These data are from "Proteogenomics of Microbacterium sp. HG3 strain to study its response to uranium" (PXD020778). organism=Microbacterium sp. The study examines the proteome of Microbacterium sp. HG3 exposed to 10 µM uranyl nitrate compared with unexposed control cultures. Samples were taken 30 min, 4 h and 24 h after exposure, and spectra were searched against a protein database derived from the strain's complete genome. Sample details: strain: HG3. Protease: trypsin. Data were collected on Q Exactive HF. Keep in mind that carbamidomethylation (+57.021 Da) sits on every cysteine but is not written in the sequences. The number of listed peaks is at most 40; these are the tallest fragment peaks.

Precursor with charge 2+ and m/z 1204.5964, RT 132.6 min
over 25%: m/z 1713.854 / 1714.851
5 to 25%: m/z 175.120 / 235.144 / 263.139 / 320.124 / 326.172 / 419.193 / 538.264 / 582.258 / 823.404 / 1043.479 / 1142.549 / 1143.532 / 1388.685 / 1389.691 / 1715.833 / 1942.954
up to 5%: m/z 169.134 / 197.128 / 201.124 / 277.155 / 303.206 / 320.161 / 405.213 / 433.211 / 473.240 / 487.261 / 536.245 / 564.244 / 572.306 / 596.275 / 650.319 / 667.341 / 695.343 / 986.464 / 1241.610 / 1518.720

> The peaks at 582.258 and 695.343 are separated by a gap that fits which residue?
For a gap of 113.085, the match is leucine or isoleucine (L/I), with residue mass 113.084.

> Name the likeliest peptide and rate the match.
YVGFDIPVEFVVGYGLDYAER
How sure: confident

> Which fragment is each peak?
175.12: y1, 538.26: y4, 823.40: y7, 986.46: y8, 1043.48: y9, 1142.55: y10, 1241.61: y11, 1388.69: y12, 1713.85: y15, 263.14: b2, 320.16: b3, 582.26: b5, 695.34: b6, 564.24: b5-H2O, 235.14: a2, 169.13: internal PV-CO, 197.13: internal PV, 320.12: internal GFD, 326.17: internal DIP, 419.19: internal VGFD, 433.21: internal GFDI, 473.24: internal FDIP, 572.31: internal PVEFV, 1389.69: y12 isotope

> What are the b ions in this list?
b2, b3, b5 and b6.